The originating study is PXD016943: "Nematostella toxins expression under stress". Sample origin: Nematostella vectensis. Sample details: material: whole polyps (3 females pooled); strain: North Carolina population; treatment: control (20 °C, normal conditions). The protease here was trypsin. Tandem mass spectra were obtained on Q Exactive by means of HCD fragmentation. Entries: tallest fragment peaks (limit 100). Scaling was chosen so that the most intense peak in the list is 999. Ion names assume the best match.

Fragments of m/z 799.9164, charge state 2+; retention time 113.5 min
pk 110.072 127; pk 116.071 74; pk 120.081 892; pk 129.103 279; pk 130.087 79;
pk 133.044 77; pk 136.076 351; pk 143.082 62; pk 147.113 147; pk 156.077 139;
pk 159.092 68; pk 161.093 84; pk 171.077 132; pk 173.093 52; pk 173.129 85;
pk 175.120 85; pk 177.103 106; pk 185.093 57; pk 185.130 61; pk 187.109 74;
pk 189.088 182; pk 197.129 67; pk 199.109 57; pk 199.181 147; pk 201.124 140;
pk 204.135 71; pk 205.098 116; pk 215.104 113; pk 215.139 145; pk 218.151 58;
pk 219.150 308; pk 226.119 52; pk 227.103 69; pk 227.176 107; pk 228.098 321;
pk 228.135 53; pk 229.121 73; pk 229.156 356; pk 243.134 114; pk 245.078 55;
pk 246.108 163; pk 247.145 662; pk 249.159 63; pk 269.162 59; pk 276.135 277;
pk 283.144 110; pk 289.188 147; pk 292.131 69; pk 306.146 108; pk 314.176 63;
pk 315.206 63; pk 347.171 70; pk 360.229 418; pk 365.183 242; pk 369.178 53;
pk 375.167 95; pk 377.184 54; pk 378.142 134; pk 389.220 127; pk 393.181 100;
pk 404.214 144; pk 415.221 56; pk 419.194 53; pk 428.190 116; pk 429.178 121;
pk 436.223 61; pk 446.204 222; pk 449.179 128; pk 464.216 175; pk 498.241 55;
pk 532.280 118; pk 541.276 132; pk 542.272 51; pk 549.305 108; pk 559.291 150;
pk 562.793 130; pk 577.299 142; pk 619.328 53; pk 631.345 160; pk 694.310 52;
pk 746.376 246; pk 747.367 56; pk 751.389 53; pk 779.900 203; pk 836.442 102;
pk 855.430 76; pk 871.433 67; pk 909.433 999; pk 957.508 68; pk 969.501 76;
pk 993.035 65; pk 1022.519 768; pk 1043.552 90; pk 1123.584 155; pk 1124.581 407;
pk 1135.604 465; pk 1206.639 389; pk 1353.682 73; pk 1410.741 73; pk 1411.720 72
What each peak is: 147.11 (y1 +K), 218.15 (y2 +A), 289.19 (y3 +A), 404.21 (y4 +D), 631.35 (y6 +NL), 746.38 (y7 +D), 909.43 (y8 +Y), 1022.52 (y9 +I), 1135.60 (y10 +L), 1206.64 (y11 +A), 1410.74 (y13 +GF), 189.09 (b2 +ST), 246.11 (b3 +G), 393.18 (b4 +F), 464.22 (b5 +A), 577.30 (b6 +L), 129.10 (y1-H2O), 130.09 (y1-NH3), 201.12 (y2-NH3), 171.08 (b2-H2O), 228.10 (b3-H2O), 375.17 (b4-H2O), 446.20 (b5-H2O), 559.29 (b6-H2O), 161.09 (a2), 365.18 (a4), 436.22 (a5), 549.31 (a6), 143.08 (AA internal), 177.10 (GF-CO internal), 185.13 (AL internal), 199.18 (LI-CO internal), 205.10 (GF internal), 227.18 (LI internal), 228.14 (NL internal), 229.12 (LD internal), 276.14 (GFA internal), 306.15 (TGF internal), 377.18 (TGFA internal), 389.22 (GFAL internal), 120.08 (immonium F), 136.08 (immonium Y)
Top candidate: STGFALIYDNLDAAK
P(correct): 99%
Molecular formula: C72H111N17O24; Monoisotopic mass: 1597.7988 Da; Cleavages seen: 12 of 14; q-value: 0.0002; Protein: 40S ribosomal protein S24 (NEMVEDRAFT_v1g244934, A7SFM1); Order not fixed by the main ion series: S1-T2, N10-L11